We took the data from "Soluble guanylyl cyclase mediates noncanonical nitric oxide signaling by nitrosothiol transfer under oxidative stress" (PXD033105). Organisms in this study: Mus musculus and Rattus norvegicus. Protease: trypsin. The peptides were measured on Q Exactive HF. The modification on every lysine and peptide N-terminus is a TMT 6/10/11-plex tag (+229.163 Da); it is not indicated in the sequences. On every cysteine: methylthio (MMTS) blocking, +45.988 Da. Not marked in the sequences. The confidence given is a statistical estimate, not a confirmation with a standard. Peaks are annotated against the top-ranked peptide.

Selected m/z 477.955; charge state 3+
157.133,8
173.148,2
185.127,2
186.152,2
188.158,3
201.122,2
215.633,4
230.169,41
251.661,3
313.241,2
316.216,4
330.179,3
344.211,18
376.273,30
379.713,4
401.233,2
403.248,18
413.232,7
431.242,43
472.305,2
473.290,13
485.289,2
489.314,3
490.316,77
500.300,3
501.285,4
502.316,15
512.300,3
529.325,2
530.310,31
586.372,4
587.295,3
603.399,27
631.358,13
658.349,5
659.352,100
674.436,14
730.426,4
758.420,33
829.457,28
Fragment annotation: 376.27 y1+, 490.32 y2+, 603.40 y3+, 674.44 y4+, 344.21 b1+, 431.24 b2+, 530.31 b3+, 659.35 b4+, 758.42 b5+, 829.46 b6+, 472.31 y2-H2O+, 473.29 y2-NH3+, 586.37 y3-NH3+, 413.23 b2-H2O+, 512.30 b3-H2O+, 316.22 a1+, 403.25 a2+, 502.32 a3+, 631.36 a4+, 730.43 a5+, 157.13 internal-AL-CO, 185.13 internal-AL, 230.17 tag ion
Interpretation: NSVEVALNK [secure]
Molecular formula: C57[13C]8H112N14[15N]2O19
Share of listed intensity explained: 91%
Cleavages seen: 8 of 8
Observed mass: 1430.843 Da